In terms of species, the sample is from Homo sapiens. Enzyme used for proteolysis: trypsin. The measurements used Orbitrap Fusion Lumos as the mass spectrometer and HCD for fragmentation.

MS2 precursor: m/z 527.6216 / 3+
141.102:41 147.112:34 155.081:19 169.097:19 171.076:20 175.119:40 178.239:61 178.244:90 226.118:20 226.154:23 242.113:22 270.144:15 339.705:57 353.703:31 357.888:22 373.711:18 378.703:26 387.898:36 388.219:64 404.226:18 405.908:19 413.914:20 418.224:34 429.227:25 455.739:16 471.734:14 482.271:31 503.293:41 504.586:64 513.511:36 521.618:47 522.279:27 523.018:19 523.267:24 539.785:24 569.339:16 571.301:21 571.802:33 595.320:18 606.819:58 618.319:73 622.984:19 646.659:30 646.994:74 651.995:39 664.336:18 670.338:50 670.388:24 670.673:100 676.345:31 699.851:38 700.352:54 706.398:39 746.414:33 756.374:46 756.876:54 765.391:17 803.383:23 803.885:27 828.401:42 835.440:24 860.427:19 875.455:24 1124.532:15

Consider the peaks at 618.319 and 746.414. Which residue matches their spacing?
Observed difference: 128.095. Matching residue: lysine (K). Residue mass: 128.095.

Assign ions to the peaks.
175.119,y1
503.293,y4
618.319,y5
746.414,y6
373.711,y6^2
875.455,y7
569.339,b5
706.398,b6
353.703,b6^2
835.440,b7
418.224,b7^2
482.271,b8^2
539.785,b9^2
429.227,y7-18^2
521.618,parent-18^3

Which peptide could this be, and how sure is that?
LRELGHEKDSLQR [0.99]

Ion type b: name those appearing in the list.
b5, b6, b7, b8 and b9.

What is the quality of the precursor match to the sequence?
Error in ppm: -0.1 (calculated m/z 527.6216).

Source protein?
Liprin-alpha-3 (PPFIA3, O75145), residues 60 to 72.